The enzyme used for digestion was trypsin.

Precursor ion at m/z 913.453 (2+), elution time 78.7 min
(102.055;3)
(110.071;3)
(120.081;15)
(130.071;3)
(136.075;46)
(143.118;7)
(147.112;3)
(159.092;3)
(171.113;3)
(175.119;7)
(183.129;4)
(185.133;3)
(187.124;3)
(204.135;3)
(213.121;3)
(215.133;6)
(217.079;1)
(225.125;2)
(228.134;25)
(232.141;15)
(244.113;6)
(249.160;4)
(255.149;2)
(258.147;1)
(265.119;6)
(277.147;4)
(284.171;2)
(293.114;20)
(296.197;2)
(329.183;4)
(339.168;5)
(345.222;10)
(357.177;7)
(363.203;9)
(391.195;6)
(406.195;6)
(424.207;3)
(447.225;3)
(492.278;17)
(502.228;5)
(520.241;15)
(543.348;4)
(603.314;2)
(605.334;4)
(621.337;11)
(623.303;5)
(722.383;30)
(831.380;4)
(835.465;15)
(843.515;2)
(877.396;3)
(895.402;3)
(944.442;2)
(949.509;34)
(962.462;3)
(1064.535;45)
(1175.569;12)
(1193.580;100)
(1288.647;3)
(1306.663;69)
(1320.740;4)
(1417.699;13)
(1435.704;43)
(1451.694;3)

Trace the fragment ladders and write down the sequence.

A precursor at m/z 913.453 with charge 2+ means a neutral mass of 1824.891 Da.

y series read C-terminus first; origin at water plus a proton (19.018):
y1 175.119: +156.101 = R
y2 232.141: +57.022 = G
y3 345.222: +113.081 = L/I
y5 621.337: +276.115 = a gap that fits E + F (order open)
y6 722.383: +101.046 = T
y7 835.465: +113.082 = L/I
y8 949.509: +114.044 = N
y9 1064.535: +115.026 = D
y10 1193.580: +129.045 = E
y11 1306.663: +113.083 = L/I
y12 1435.704: +129.041 = E
MH+ - last y ion: 390.19 = a gap (residues unknown)

b ions in order from the N-terminus, measured from a proton (1.007):
b? 228.134: +227.127 = a gap that fits A + R, or L/I + N, or Q + V (order open)
b? 391.195: +163.061 = Y
b? 520.241: +129.046 = E
b? 877.396: +357.155 = a gap (residues unknown)

Result: [227.127]YELEDNLT[276.115]LGR, incomplete where a mass is shown. L is written for L/I.

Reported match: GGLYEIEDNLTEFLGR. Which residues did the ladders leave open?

227.127 Da is GGL, whose residues add up to 227.127.
276.115 Da is EF, whose residues add up to 276.111.
Total: 1824.889 Da calculated, 1824.891 Da from the precursor.

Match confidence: 0.99
Peak identities: 102.055 -> Imm-E | 120.081 -> Imm-F | 136.075 -> Imm-Y | 143.118 -> internal GL-28 | 171.113 -> internal GL | 175.119 -> y1 | 228.134 -> b3 | 232.141 -> y2 | 265.119 -> internal YE-28 | 293.114 -> internal YE | 329.183 -> internal NLT | 345.222 -> y3 | 363.203 -> a4 | 391.195 -> b4 | 406.195 -> internal LYE | 447.225 -> internal EFLG | 502.228 -> b5-18 | 520.241 -> b5 | 621.337 -> y5 | 722.383 -> y6 | 835.465 -> y7 | 877.396 -> b8 | 949.509 -> y8 | 1064.535 -> y9 | 1175.569 -> y10-18 | 1193.580 -> y10 | 1288.647 -> y11-18 | 1306.663 -> y11 | 1417.699 -> y12-18 | 1435.704 -> y12